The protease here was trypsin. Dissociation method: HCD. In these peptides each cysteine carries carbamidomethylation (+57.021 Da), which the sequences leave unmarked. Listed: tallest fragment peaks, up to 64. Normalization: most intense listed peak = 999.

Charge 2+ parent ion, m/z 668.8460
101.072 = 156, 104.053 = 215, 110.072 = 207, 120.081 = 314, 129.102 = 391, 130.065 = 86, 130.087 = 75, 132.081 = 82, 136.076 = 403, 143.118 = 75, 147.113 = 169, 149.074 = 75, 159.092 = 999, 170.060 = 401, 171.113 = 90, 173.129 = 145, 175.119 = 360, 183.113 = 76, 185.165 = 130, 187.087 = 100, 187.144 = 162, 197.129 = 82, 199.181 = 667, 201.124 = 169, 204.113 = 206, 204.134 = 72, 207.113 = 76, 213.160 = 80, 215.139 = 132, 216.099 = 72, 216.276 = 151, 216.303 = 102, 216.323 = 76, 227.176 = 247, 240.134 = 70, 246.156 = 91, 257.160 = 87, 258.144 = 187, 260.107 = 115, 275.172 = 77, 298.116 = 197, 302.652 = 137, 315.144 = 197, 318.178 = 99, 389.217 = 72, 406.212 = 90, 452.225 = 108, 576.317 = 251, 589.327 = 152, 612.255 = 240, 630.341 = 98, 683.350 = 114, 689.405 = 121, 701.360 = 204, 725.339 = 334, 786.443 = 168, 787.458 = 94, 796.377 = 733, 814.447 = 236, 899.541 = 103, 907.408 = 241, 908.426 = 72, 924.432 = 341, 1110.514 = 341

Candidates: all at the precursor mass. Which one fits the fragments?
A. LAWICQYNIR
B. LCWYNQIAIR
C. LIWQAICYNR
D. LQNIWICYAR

Choice C (LIWQAICYNR).

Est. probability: 99%
Peak assignments:
101.072	imm(Q)
136.076	imm(Y)
159.092	imm(W)
175.119	y(1)
199.181	a(2)
227.176	b(2)
315.144	int WQ
452.225	y(3)
612.255	y(4)
725.339	y(5)
796.377	y(6)
907.408	y(7)-NH3
924.432	y(7)
1110.514	y(8)